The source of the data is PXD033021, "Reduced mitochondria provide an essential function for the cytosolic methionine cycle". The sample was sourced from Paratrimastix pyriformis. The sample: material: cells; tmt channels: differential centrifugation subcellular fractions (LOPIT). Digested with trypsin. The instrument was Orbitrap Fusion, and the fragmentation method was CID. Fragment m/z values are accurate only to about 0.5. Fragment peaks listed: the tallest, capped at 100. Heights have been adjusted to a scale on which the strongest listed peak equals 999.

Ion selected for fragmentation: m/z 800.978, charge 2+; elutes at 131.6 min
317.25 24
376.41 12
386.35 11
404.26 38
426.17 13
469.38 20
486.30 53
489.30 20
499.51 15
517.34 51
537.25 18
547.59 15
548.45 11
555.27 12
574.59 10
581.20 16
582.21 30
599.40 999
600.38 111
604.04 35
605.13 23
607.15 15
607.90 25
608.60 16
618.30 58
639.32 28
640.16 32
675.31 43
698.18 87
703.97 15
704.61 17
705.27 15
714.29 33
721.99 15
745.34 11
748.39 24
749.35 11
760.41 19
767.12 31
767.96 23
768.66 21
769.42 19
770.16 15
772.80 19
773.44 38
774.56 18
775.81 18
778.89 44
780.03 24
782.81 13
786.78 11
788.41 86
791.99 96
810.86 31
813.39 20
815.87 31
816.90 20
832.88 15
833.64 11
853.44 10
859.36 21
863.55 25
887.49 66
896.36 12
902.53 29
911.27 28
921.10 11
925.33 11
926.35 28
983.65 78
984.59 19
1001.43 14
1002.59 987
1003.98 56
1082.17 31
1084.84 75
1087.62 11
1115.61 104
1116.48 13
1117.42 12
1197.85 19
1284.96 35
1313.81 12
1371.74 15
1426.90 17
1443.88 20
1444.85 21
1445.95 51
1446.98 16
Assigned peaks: 486.30 y4, 599.40 y5 +L, 714.29 y6 +D, 813.39 y7 +V, 983.65 y9 +GL, 317.25 b1 +[TMT6plex]-S, 404.26 b2 +S, 517.34 b3 +L, 618.30 b4 +T, 675.31 b5 +G, 788.41 b6 +L, 887.49 b7 +V, 1002.59 b8 +D, 1115.61 b9 +L, 469.38 y4-NH3, 489.30 a3, 791.99 prec-H2O++, 1116.48 b9 isotope
Possible peptides:
1) [TMT6plex]-SSLTGLVDLPTLR (99%)
Chemical formula: C68[13C]4H126N17[15N]O22; Theoretical neutral mass: 1599.9399 Da; Intensity explained: 63%; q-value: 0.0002; Source protein: Ubiquitin hydrolase (PAPYR_2143, A0ABQ8UTZ8); Location: 139-151; Taxon: Paratrimastix pyriformis; Neutral mass: 1599.941 Da